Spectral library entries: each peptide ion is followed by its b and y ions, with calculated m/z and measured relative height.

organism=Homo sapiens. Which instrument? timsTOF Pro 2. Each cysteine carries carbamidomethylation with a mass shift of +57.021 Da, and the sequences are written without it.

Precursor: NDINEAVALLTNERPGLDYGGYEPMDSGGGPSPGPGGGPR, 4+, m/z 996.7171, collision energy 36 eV
  (343.16, 49) b3
  (347.69, 76) y8^2
  (386.21, 84) y4
  (439.73, 100) y10^2
  (496.75, 65) y12^2
  (525.26, 28) y13^2
  (540.29, 64) y6
  (568.78, 48) y14^2
  (597.31, 70) y7
  (626.29, 39) y15^2
  (657.28, 62) b6
  (694.36, 39) y8
  (740.34, 35) y17^2
  (756.35, 21) b7
  (781.40, 23) y9
  (827.39, 44) b8
  (878.45, 27) y10
  (910.98, 81) b17^2
  (935.47, 40) y11
  (940.47, 24) b9
  (968.49, 39) b18^2
  (992.49, 21) y12
  (1050.02, 62) b19^2
  (1053.56, 44) b10
  (1188.58, 34) b22^2
  (1253.10, 43) b23^2
  (1301.62, 34) b24^2
  (1397.69, 36) b13
  (1468.17, 42) b27^2
  (1479.66, 21) y17

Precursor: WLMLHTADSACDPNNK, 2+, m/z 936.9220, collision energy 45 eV
  (472.25, 57) y4
  (587.28, 63) y5
  (681.35, 90) b5
  (747.31, 100) y6
  (782.40, 80) b6
  (968.47, 49) b8
  (1126.54, 92) b10
  (1192.49, 82) y11
  (1329.55, 37) y12
  (1401.59, 17) b12

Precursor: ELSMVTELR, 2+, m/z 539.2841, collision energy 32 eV
  (243.13, 100) b2
  (288.20, 90) y2
  (330.17, 54) b3
  (417.25, 49) y3
  (518.29, 45) y4
  (617.36, 91) y5
  (748.40, 62) y6
  (835.43, 61) y7
  (948.52, 24) y8

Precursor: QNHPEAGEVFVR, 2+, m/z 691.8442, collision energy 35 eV
  (380.17, 100) b3
  (520.32, 82) y4
  (677.30, 38) b6
  (706.39, 43) y6
  (777.43, 77) y7
  (906.47, 31) y8
  (962.43, 46) b9
  (1003.52, 48) y9
  (1140.58, 43) y10

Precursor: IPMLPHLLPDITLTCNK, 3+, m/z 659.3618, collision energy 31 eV
  (522.23, 47) y4
  (531.27, 87) y9^2
  (635.32, 5) y5
  (736.37, 55) y6
  (802.46, 35) b7
  (849.45, 26) y7
  (883.47, 100) y15^2
  (915.55, 86) b8
  (932.00, 72) y16^2
  (1061.53, 49) y9
  (1127.63, 30) b10

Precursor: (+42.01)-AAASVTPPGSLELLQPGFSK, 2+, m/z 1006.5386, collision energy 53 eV
  (234.14, 100) y2
  (381.21, 66) y3
  (442.23, 64) b5
  (535.29, 13) y5
  (543.28, 57) b6
  (640.33, 53) b7
  (663.35, 88) y6
  (1018.56, 66) y9
  (1372.75, 32) y13
  (1469.80, 27) y14

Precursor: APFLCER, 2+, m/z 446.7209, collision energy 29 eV
  (304.16, 21) y2
  (464.19, 40) y3
  (577.28, 92) y4
  (724.34, 100) y5
  (821.40, 18) y6

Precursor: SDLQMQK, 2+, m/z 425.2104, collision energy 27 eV
  (275.17, 36) y2
  (316.15, 45) b3
  (406.21, 46) y3
  (534.27, 28) y4
  (647.35, 100) y5
  (762.38, 29) y6